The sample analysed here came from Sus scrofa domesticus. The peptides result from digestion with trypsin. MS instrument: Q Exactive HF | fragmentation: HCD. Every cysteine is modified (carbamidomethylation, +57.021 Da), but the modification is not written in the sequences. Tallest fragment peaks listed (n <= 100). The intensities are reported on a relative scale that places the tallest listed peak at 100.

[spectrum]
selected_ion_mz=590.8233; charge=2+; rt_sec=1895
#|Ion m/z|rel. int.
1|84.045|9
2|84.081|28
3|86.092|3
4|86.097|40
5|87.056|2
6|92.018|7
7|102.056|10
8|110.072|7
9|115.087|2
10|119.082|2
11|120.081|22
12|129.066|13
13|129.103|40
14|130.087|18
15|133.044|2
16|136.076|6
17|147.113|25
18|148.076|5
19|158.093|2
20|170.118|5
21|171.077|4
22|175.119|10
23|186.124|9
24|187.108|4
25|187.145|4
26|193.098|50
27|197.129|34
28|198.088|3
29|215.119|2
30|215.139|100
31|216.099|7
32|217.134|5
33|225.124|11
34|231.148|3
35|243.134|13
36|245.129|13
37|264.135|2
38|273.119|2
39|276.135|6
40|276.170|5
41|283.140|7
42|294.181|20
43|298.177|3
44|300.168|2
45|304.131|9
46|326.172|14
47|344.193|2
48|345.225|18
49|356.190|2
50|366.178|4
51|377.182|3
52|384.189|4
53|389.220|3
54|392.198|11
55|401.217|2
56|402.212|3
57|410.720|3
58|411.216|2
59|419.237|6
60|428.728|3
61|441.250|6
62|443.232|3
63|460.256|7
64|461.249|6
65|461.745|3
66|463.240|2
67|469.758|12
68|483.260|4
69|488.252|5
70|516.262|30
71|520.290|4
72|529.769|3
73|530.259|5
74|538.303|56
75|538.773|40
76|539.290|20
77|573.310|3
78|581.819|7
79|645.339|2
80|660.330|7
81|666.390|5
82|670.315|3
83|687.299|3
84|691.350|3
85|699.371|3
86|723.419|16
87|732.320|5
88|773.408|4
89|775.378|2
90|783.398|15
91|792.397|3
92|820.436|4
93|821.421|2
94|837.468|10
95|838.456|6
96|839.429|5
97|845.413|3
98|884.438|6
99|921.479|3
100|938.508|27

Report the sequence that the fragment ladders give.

The precursor appears at m/z 590.8233 with charge 2+; its neutral mass is 1179.632 Da.

y series, C-terminal end first, starting from the mass of water plus a proton (19.018):
y1 147.113: +128.095 = K
y2 294.181: +147.068 = F
y3 441.250: +147.069 = F
y4 538.303: +97.053 = P
y6 723.419: +185.116 = a gap that could be G + K
y7 837.468: +114.049 = N
y8 938.508: +101.040 = T
Subtracting the last y ion from MH+: 242.13 = a gap that could be E + L/I, or K + N

Together the steps give [242.13 Da]TN[185.116 Da]PFFK, with each open stretch written as its mass.

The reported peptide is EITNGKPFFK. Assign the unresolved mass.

242.13: EI, 242.127 by calculation
185.116: GK, 185.116 by calculation
Calculated mass 1179.629 Da; observed 1179.632 Da.

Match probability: 99%
Peak assignments:
m/z 84.045: imm E-H2O
m/z 84.081: imm K-NH3
m/z 86.097: imm L/I
m/z 87.056: imm N
m/z 102.056: a1
m/z 120.081: imm F
m/z 129.103: y1-H2O
m/z 130.087: y1-NH3
m/z 147.113: y1
m/z 186.124: internal-GK
m/z 198.088: internal-TN-H2O
m/z 215.139: a2
m/z 216.099: internal-TN
m/z 217.134: internal-PF-CO
m/z 225.124: b2-H2O
m/z 243.134: b2
m/z 245.129: internal-PF
m/z 273.119: internal-TNG
m/z 276.170: y2-H2O
m/z 294.181: y2
m/z 300.168: internal-NGK
m/z 326.172: b3-H2O
m/z 392.198: internal-PFF
m/z 401.217: internal-TNGK
m/z 410.720: y7-NH3++
m/z 419.237: y7++
m/z 441.250: y3
m/z 461.249: y8-NH3++
m/z 469.758: y8++
m/z 520.290: y4-H2O
m/z 538.303: y4
m/z 581.819: precursor-H2O++
m/z 723.419: y6
m/z 820.436: y7-NH3
m/z 837.468: y7
m/z 921.479: y8-NH3
m/z 938.508: y8